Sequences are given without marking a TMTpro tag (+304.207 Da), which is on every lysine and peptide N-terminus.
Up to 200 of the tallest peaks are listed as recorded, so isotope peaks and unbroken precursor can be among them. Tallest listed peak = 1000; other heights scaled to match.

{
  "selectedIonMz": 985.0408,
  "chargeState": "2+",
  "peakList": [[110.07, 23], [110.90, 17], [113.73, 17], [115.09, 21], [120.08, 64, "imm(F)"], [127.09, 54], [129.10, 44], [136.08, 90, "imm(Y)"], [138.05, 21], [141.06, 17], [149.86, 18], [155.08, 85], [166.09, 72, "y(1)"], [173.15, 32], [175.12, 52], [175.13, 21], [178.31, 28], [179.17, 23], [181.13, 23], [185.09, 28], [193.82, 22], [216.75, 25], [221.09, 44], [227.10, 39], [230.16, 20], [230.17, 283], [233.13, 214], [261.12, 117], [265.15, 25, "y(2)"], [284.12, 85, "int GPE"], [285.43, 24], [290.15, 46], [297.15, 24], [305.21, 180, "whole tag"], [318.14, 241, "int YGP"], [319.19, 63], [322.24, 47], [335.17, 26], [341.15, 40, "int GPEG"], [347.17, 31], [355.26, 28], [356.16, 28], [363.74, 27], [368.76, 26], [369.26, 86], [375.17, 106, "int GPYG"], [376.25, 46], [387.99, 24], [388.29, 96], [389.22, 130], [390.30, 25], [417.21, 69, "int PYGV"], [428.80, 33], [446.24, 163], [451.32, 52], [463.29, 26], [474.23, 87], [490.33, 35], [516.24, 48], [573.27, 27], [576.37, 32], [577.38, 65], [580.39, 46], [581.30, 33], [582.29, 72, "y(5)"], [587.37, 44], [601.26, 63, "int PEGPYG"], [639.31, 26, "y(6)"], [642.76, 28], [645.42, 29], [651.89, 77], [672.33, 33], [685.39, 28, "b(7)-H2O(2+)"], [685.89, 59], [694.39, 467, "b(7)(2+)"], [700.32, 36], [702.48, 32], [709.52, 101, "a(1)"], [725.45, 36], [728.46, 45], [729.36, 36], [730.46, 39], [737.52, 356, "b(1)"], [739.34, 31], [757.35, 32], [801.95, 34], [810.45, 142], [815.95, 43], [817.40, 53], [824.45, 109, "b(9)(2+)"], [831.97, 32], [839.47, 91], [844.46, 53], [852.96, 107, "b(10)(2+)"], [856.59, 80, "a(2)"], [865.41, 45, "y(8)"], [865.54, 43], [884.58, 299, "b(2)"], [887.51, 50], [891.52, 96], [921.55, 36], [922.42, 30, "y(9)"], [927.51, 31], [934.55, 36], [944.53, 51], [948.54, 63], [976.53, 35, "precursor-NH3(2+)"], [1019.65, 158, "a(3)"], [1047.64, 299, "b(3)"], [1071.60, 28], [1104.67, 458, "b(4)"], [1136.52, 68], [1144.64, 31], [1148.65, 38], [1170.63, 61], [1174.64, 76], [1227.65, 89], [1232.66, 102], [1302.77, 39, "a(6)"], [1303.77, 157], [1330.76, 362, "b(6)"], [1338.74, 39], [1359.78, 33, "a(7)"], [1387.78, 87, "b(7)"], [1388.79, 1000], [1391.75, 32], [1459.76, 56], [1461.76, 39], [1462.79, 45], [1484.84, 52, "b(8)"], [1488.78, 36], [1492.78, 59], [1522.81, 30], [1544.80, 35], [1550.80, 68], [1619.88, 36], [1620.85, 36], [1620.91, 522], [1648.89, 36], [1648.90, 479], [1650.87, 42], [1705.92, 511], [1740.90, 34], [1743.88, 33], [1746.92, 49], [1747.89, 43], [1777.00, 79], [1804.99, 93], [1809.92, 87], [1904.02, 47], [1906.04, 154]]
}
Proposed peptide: KFYGPEGPYGVF
Confidence: 99%
Other possibilities: none in contention
Modified residues: only the fixed ones
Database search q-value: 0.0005
Source protein: Membrane-associated progesterone receptor component 1 (Pgrmc1, O55022)
Position in protein: 105-116
Taxon: Mus musculus
Precursor neutral mass: 1968.067 Da
Cleavage: one end was not made by the enzyme

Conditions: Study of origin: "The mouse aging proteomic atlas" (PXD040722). The sample was sourced from Mus musculus. Sample conditions: strain: C57BL/6J; genotype: wild type; mixed in run: ages 6, 15, 24 and 30 months. The proteins underwent trypsin digestion. Acquisition instrument: Orbitrap Fusion Lumos.